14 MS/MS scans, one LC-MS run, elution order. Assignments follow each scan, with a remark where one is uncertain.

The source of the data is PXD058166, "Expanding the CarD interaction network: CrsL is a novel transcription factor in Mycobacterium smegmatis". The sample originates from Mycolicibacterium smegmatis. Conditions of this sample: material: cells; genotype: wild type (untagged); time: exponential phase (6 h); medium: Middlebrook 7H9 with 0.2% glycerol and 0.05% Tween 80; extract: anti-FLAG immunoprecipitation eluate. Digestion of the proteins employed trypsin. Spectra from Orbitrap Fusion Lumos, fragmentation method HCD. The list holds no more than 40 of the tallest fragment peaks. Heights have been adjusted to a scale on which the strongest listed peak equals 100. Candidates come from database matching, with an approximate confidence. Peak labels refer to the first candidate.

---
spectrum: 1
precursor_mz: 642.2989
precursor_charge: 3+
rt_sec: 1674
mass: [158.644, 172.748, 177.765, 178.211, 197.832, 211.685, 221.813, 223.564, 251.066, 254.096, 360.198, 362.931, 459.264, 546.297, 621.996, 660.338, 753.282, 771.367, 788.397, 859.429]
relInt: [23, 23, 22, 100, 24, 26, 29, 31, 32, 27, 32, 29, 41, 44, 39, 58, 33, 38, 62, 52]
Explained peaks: 788.397 -> y7; 660.338 -> y6; 859.429 -> y8; 546.297 -> y5; 459.264 -> y4; 771.367 -> y7-17; 753.282 -> b7; 360.198 -> y3
Peptide candidates:
- YANAM(+15.99)GEAELAQNSVQGR	0.90
PTMs: oxidation on M5; Elemental formula: C78H125N25O30S; Explained intensity: 47%; Measured neutral mass: 1923.875 Da; Order not shown by the fragments: Y1-E7, A8-L10, Q16-R18

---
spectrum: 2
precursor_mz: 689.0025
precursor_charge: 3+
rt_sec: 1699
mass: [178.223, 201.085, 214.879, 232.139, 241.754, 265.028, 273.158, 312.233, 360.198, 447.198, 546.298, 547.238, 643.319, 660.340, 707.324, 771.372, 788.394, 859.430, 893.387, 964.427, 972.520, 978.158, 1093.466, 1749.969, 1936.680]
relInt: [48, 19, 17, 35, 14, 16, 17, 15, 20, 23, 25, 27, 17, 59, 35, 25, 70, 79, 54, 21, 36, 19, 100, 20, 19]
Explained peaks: 1093.466 -> b10; 859.430 -> y8; 788.394 -> y7; 660.340 -> y6; 893.387 -> b8; 972.520 -> y9; 232.139 -> y2; 707.324 -> b6; 547.238 -> b10^2+; 771.372 -> y7-17; 546.298 -> y5; 447.198 -> b8^2+; 964.427 -> b9; 360.198 -> y3; 201.085 -> internal EA; 643.319 -> y6-17
Peptide candidates:
- RYANAMGEAELAQNSVQGR	0.99
PTMs: none; Elemental formula: C84H137N29O30S; Explained intensity: 78%; Measured neutral mass: 2063.986 Da; Order not shown by the fragments: R1-M6, G7-E8, S15-V16, G18-R19

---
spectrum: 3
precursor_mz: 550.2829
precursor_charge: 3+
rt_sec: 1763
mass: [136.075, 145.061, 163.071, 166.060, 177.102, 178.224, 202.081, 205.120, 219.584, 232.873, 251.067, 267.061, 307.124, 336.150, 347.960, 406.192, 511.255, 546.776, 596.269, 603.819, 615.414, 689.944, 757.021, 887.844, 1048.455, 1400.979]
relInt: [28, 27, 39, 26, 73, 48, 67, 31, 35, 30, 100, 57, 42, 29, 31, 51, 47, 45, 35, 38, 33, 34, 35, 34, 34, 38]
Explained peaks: 202.081 -> b2; 511.255 -> y9^2+; 546.776 -> y10^2+
Peptide candidates:
- SNEILAATGIDKNM(+15.99)R	0.60
- none of these	0.40
Measured neutral mass: 1647.827 Da

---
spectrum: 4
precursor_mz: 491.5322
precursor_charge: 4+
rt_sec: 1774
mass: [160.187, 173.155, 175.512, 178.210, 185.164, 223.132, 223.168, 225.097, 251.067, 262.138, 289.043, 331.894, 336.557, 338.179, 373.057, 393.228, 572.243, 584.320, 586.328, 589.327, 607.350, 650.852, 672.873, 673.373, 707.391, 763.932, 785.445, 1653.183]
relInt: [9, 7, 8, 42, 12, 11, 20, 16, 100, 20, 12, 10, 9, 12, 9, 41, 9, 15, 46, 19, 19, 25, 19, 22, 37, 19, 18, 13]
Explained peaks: 586.328 -> y11^2+; 707.391 -> y13^2+; 650.852 -> y12^2+; 763.932 -> y14^2+; 584.320 -> y16^3+; 185.164 -> a2; 338.179 -> internal LSH
Peptide candidates:
- VLSHIIESSTRVQAPAVR	0.90
PTMs: none; Elemental formula: C85H147N27O26; Explained intensity: 27%; Measured neutral mass: 1962.100 Da; Order not shown by the fragments: V1-L2, S3-H4, S8-R18

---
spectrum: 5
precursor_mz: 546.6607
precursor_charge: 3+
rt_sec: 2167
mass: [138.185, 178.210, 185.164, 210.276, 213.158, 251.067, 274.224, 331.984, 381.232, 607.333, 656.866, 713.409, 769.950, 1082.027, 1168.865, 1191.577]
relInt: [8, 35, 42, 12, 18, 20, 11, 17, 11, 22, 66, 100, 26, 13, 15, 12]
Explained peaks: 713.409 -> y13^2+; 656.866 -> y12^2+; 185.164 -> a2; 769.950 -> y14^2+; 607.333 -> y11^2+; 213.158 -> b2
Peptide candidates:
- VLIVSNRDIAPVVSR	0.90
PTMs: none; Elemental formula: C72H128N22O21; Explained intensity: 64%; Measured neutral mass: 1636.960 Da; Order not shown by the fragments: S5-R15

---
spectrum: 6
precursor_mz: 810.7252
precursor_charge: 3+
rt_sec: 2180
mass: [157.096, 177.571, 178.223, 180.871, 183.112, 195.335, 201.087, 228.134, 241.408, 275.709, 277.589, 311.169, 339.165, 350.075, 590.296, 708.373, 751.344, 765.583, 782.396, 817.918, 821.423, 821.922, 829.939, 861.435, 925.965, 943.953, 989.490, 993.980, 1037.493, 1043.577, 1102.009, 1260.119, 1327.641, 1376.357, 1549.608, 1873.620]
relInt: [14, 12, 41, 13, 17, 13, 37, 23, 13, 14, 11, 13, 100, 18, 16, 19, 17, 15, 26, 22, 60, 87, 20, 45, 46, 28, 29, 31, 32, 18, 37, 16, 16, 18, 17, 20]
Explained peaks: 339.165 -> b4-18; 821.922 -> y18^2+ isotope; 821.423 -> y18^2+; 1102.009 -> y23^2+; 1037.493 -> y22^2+; 993.980 -> y21^2+; 228.134 -> b3; 708.373 -> y16^2+; 1043.577 -> y12; 157.096 -> b2
Peptide candidates:
- GVAESTDEPETAAEAAAAVEAGGKAK	0.90
PTMs: none; Elemental formula: C100H164N28O42; Explained intensity: 43%; Measured neutral mass: 2429.154 Da; Order not shown by the fragments: G1-V2, T6-E8, P9-E10, T11-E14, A15-K26

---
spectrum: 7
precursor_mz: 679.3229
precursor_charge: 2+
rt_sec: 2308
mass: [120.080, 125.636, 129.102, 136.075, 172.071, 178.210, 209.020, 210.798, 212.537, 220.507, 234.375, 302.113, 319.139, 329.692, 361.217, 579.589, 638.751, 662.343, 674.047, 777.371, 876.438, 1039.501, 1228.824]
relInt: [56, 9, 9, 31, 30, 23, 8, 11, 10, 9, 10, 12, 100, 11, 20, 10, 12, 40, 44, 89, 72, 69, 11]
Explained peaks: 319.139 -> b3; 777.371 -> y7; 876.438 -> y8; 1039.501 -> y9; 120.080 -> F immonium; 662.343 -> y6; 136.075 -> Y immonium; 172.071 -> b2; 361.217 -> y3; 302.113 -> b3-17
Peptide candidates:
- NGFYVDSVDSVR	0.99
PTMs: none; Elemental formula: C59H88N16O21; Explained intensity: 75%; Measured neutral mass: 1356.631 Da; Order not shown by the fragments: N1-G2, S7-D9, S10-R12

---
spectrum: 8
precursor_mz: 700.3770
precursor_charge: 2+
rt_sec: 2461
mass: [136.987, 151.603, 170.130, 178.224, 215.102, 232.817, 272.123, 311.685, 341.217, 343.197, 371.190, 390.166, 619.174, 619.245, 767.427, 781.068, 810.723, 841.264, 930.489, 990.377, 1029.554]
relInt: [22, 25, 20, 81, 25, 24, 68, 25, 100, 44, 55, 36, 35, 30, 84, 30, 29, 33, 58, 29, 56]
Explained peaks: 341.217 -> y3; 767.427 -> y7; 272.123 -> b3; 930.489 -> y8; 1029.554 -> y9; 371.190 -> b4; 343.197 -> a4; 215.102 -> b2
Peptide candidates:
- VDGVVYPLTDPPK	0.99
PTMs: none; Elemental formula: C65H102N14O20; Explained intensity: 54%; Measured neutral mass: 1398.739 Da; Order not shown by the fragments: V1-D2, P7-D10, P11-K13

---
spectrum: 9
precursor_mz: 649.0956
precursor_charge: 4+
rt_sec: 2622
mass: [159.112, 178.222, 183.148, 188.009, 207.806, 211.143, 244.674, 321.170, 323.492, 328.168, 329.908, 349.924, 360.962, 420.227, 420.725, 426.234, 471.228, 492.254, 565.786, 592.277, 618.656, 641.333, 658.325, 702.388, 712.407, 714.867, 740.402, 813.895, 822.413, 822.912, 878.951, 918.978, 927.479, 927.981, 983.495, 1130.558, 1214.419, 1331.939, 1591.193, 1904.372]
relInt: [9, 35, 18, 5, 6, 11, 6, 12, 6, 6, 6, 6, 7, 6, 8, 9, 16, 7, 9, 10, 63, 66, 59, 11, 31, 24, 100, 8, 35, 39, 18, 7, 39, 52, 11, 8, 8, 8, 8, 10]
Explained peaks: 740.402 -> b7; 641.333 -> b6; 618.656 -> y18^3+; 658.325 -> y13^2+; 927.981 -> y18^2+ isotope; 927.479 -> y18^2+; 822.912 -> y16^2+ isotope; 822.413 -> y16^2+; 712.407 -> a7; 714.867 -> y14^2+; 183.148 -> internal PL-28; 878.951 -> y17^2+; 471.228 -> b4; 321.170 -> b6^2+; 211.143 -> internal PL; 983.495 -> y10; 702.388 -> y7; 426.234 -> internal PLSQ; 565.786 -> y11^2+; 1130.558 -> y11; 813.895 -> y16-17^2+; 492.254 -> y10^2+; 420.227 -> y8^2+
Peptide candidates:
- RADQLGVPLSQLGQFSGHGAQLSAR	0.90
PTMs: none; Elemental formula: C111H181N37O35; Explained intensity: 81%; Measured neutral mass: 2592.353 Da; Order not shown by the fragments: R1-Q4, L5-G6, S10-Q11, G13-Q14, S16-G17, G19-R25

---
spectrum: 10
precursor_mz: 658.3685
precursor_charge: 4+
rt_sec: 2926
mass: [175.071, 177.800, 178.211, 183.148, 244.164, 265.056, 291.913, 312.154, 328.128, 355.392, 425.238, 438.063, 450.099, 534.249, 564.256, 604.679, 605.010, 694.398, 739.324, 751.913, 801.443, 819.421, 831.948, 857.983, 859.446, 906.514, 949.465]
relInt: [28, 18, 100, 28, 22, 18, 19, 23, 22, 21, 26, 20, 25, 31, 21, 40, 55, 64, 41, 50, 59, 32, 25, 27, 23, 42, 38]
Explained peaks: 694.398 -> y12^2+; 801.443 -> y14^2+; 605.010 -> y16^3+ isotope; 751.913 -> y13^2+; 906.514 -> y16^2+; 604.679 -> y16^3+; 819.421 -> b8; 857.983 -> y15^2+; 425.238 -> internal PLVD; 312.154 -> internal VDP; 244.164 -> y2
Peptide candidates:
- SPTYIGSLPLVDPVAEKTNKYLPK	0.90
PTMs: none; Elemental formula: C122H196N28O36; Explained intensity: 48%; Measured neutral mass: 2629.445 Da; Order not shown by the fragments: S1-L8, P13-L22, P23-K24

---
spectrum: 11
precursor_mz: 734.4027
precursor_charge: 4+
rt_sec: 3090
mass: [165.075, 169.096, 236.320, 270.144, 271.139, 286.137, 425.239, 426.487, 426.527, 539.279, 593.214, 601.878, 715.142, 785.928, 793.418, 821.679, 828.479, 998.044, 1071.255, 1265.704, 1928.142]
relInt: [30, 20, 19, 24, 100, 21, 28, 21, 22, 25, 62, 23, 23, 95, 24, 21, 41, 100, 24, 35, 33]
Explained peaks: 998.044 -> y19^2+; 271.139 -> b3; 785.928 -> y15^2+; 828.479 -> y8; 1265.704 -> y12; 425.239 -> internal PLVD; 270.144 -> internal PAT; 286.137 -> internal IGD; 169.096 -> internal PA
Peptide candidates:
- NGVPATVTSIPLVDPHAPKPDPSIGDLVK	0.60
- none of these	0.40
Measured neutral mass: 2933.582 Da

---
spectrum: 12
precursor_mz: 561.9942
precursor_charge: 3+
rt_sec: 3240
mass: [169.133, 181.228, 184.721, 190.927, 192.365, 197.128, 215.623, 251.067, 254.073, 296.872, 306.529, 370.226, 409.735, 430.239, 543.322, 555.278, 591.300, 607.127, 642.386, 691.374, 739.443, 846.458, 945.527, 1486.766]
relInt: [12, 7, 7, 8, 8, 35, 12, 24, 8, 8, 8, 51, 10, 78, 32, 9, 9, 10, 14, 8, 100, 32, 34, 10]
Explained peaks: 739.443 -> y7; 430.239 -> y4; 370.226 -> y7^2+; 197.128 -> internal VP; 945.527 -> b9; 543.322 -> y5; 846.458 -> b8; 642.386 -> y6; 215.623 -> y4^2+; 169.133 -> internal VP-28; 591.300 -> internal PHGLW
Peptide candidates:
- AALPHGLWVPVLPGTR	0.90
PTMs: none; Elemental formula: C80H126N22O18; Explained intensity: 76%; Measured neutral mass: 1682.961 Da; Order not shown by the fragments: A1-W8, P13-R16

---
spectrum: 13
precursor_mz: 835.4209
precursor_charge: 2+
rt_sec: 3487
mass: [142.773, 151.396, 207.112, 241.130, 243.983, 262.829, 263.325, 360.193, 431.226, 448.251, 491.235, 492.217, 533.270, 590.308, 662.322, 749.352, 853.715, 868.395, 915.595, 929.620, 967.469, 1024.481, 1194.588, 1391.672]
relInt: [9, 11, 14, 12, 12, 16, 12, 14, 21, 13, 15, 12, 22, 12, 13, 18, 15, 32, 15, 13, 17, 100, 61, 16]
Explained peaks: 1024.481 -> y10; 1194.588 -> y12; 868.395 -> y8; 533.270 -> b6; 967.469 -> y9; 491.235 -> y5; 360.193 -> y4; 207.112 -> a2; 590.308 -> y6
Peptide candidates:
- AYAGLGIGVYDVMGAGR	0.99
PTMs: none; Elemental formula: C74H116N20O22S; Explained intensity: 58%; Measured neutral mass: 1668.827 Da; Order not shown by the fragments: A1-L5, Y10-D11, G14-R17

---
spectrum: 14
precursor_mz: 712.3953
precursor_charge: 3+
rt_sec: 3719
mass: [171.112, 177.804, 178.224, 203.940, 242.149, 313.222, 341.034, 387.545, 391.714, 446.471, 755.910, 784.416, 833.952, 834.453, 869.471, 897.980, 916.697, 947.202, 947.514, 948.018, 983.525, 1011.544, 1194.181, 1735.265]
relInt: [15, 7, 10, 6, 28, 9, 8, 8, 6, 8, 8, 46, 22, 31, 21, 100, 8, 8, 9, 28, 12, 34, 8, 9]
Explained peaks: 897.980 -> y17^2+; 784.416 -> y14^2+; 1011.544 -> y20^2+; 834.453 -> y15^2+ isotope; 242.149 -> b3; 833.952 -> y15^2+; 869.471 -> y16^2+; 171.112 -> b2; 947.514 -> y18^2+; 755.910 -> y13^2+
Peptide candidates:
- IGAVGAVGYLTYLAGNAVRNR	0.90
PTMs: none; Elemental formula: C95H155N29O27; Explained intensity: 70%; Measured neutral mass: 2134.164 Da; Order not shown by the fragments: Y9-R21